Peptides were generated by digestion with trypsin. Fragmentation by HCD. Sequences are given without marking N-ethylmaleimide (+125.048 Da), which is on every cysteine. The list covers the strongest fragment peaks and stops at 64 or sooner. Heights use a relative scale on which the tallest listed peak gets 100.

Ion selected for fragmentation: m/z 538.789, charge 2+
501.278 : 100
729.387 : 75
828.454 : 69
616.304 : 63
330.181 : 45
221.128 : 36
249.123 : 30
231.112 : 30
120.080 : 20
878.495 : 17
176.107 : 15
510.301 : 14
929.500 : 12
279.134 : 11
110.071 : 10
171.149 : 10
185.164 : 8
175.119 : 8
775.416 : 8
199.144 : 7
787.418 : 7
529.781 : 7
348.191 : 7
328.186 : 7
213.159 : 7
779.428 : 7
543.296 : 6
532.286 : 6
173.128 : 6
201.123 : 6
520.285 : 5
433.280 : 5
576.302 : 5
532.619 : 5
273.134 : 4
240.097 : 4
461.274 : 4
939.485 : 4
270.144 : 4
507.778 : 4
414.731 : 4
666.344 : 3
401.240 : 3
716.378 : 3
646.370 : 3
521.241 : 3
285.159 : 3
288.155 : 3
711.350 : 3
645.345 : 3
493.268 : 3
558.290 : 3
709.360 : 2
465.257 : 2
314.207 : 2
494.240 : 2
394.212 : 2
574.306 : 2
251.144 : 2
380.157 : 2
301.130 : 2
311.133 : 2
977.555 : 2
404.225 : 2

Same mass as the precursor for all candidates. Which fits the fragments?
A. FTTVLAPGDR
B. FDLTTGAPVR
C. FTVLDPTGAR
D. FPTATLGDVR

Chosen: C (FTVLDPTGAR). How many b and y ions does each candidate match? 6 for A, 3 for B, 14 for C and 3 for D.

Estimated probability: 0.99
Ions assigned: {"175.12": "y1", "404.23": "y4", "501.28": "y5", "251.14": "y5++", "616.30": "y6", "729.39": "y7", "828.45": "y8", "414.73": "y8++", "929.50": "y9", "465.26": "y9++", "249.12": "b2", "348.19": "b3", "461.27": "b4", "576.30": "b5", "231.11": "b2-H2O", "330.18": "b3-H2O", "558.29": "b5-H2O", "221.13": "a2", "433.28": "a4", "529.78": "parent-H2O++", "173.13": "TV-CO internal", "185.16": "VL-CO internal", "201.12": "TV internal", "213.16": "VL internal", "314.21": "TVL internal", "328.19": "VLD internal", "120.08": "imm. F"}